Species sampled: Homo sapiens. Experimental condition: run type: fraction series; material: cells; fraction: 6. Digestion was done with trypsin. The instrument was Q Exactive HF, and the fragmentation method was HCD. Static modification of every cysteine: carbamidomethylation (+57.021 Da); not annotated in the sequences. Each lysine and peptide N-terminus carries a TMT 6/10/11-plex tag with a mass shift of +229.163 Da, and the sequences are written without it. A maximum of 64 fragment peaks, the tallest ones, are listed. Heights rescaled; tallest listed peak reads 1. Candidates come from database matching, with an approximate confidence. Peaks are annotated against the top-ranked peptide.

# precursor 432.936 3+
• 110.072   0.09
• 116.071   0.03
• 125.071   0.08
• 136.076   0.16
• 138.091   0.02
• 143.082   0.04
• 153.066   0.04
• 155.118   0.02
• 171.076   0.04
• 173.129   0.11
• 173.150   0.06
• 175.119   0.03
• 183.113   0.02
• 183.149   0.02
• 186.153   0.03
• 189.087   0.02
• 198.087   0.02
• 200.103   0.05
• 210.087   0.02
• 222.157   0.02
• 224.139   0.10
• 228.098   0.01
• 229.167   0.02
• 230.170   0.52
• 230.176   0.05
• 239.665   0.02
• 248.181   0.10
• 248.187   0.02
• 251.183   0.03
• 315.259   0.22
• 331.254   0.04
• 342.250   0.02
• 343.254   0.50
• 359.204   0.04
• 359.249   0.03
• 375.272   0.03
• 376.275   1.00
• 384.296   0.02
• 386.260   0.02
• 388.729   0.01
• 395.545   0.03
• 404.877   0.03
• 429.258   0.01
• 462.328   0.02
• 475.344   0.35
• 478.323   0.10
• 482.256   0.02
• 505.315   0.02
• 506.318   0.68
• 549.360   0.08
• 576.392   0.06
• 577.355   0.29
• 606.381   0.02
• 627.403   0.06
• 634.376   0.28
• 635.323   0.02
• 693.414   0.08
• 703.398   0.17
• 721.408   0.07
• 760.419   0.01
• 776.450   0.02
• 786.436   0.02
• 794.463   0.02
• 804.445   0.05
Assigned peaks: 376.275 y1 | 475.344 y2 | 576.392 y3 | 343.254 b1 | 506.318 b2 | 577.355 b3 | 634.376 b4 | 721.408 b5 | 359.249 y1-17 | 703.398 b5-18 | 804.445 b6-18 | 315.259 a1 | 478.323 a2 | 549.360 a3 | 606.381 a4 | 693.414 a5 | 171.076 int. ST-18 | 189.087 int. ST | 136.076 immonium Y | 230.170 cleaved tag
Putative peptide: LYAGSTVK 99%
Formula: C54[13C]8H103N11[15N]2O16
Calculated monoisotopic mass: 1295.7855 Da
Share of listed intensity explained: 76%
Cleavages seen: 7 of 7
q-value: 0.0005
Protein match: Thioredoxin reductase 1, cytoplasmic (TXNRD1, Q16881)
Protein's organism: Homo sapiens
Observed mass: 1295.786 Da